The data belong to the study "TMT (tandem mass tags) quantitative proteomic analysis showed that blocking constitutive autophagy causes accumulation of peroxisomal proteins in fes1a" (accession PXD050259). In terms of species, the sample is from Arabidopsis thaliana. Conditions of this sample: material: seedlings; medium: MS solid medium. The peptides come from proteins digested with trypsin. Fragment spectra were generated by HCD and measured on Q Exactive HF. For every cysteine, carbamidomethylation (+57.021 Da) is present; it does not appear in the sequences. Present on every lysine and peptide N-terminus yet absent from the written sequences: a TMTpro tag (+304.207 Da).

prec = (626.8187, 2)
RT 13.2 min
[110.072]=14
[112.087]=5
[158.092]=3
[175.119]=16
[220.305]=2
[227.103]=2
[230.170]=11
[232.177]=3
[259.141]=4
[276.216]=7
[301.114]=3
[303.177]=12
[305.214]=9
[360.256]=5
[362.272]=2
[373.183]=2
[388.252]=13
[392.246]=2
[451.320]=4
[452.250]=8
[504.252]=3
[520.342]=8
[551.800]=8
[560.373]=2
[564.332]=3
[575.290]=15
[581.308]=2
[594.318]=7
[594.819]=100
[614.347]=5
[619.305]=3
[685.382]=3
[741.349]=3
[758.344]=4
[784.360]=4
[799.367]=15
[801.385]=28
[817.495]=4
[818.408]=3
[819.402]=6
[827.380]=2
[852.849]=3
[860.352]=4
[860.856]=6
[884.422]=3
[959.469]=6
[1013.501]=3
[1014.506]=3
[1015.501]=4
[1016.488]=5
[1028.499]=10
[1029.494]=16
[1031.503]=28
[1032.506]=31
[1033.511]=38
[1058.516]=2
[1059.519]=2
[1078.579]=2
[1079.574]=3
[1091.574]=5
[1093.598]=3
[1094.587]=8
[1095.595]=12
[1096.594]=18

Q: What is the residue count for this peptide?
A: Its length is 9 residues.

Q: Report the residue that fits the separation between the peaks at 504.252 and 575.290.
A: Measured gap 71.038 versus residue mass 71.037: a match to alanine (A).

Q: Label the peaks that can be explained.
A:
* 175.119 = y1 +R
* 504.252 = y5
* 575.290 = y6 +A
* 801.385 = y8 +PE
* 452.250 = b1 +M(ox)
* 158.092 = y1-17
* 259.141 = y2-17
* 373.183 = y3-17
* 784.360 = y8-17
* 614.347 = b3-64
* 685.382 = b4-64
* 594.819 = prec-64^2
* 112.087 = imm(R-17)
* 305.214 = intact tag

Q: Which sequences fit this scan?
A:
1. M(ox)PEAGGNTR (very strong, 99%)

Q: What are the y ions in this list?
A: y1, y5, y6 and y8.

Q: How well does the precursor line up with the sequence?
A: The computed m/z is 626.8174; the error is therefore +2.1 ppm.